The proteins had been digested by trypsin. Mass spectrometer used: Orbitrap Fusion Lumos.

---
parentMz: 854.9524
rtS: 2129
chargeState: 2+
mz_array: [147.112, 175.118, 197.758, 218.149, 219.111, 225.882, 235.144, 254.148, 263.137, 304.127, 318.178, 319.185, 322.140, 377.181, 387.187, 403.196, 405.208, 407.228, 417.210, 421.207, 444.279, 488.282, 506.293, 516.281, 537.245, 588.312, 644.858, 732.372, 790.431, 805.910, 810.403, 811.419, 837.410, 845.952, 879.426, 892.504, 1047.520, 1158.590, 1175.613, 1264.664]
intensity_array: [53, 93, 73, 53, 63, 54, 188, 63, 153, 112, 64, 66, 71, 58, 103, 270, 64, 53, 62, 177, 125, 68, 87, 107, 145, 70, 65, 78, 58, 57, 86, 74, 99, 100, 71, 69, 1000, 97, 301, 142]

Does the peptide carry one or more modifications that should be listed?
None.

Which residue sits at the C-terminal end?
It is lysine (K).

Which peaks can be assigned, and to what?
y1 +K 147.112; y2 +A 218.149; y7 732.372; y8 +F 879.426; y10 +PA 1047.520; y11 +K 1175.613; y11++ 588.312; y12++ +I 644.858; b2 +VY 263.137; b4 +GT 421.207; y11-NH3 1158.590; b4-H2O 403.196; b5-H2O 516.281; b8-NH3++ 407.228; a2 235.144; parent-H2O++ 845.952; AF internal 219.111; YGT-H2O internal 304.127; YGT internal 322.140

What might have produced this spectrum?
VYGTIKPAFNQNSAAK
Probability correct: 99%

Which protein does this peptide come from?
SH3 and multiple ankyrin repeat domains protein 2 (SHANK2, Q9UPX8), residues 916 to 931.

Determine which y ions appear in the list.
y1, y2, y7, y8, y10, y11 and y12.